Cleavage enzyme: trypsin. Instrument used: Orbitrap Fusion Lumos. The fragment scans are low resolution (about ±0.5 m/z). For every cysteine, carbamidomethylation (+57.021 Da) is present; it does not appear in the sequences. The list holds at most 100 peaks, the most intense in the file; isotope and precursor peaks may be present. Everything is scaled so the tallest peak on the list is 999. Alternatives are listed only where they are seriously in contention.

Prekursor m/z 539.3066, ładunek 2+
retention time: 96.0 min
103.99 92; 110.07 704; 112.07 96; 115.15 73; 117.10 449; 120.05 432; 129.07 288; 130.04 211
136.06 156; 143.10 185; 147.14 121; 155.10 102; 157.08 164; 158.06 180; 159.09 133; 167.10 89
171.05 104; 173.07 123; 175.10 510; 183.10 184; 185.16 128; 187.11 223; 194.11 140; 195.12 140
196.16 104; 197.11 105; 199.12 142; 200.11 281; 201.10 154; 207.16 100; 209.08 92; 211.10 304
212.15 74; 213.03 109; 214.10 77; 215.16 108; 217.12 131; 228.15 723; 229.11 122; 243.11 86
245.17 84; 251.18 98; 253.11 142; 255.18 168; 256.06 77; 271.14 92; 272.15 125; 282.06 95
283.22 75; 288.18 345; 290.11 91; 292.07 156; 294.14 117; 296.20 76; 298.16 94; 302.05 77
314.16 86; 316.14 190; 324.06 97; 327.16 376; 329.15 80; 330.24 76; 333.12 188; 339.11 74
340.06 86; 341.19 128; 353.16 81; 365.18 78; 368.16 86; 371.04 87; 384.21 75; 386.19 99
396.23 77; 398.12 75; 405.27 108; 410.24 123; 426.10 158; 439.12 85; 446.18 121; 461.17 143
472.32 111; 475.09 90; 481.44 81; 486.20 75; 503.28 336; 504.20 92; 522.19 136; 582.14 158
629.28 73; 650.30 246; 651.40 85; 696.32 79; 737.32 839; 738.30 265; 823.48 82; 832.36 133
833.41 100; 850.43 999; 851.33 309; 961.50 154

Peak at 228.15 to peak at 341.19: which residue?
Spacing 113.04 -> leucine or isoleucine (L/I), residue mass 113.08.

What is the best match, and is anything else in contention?
VQLSFGIGTR
Reliability: 99%

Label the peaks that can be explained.
175.10 is y1 +R | 333.12 is y3 +GT | 446.18 is y4 +I | 503.28 is y5 +G | 650.30 is y6 +F | 737.32 is y7 +S | 850.43 is y8 +L | 228.15 is b2 +VQ | 341.19 is b3 +L | 157.08 is y1-H2O | 158.06 is y1-NH3 | 316.14 is y3-NH3 | 486.20 is y5-NH3 | 961.50 is y9-NH3 | 211.10 is b2-NH3 | 324.06 is b3-NH3 | 410.24 is b4-H2O | 200.11 is a2 | 120.05 is F immonium | 504.20 is y5 13C | 651.40 is y6 13C | 738.30 is y7 13C | 851.33 is y8 13C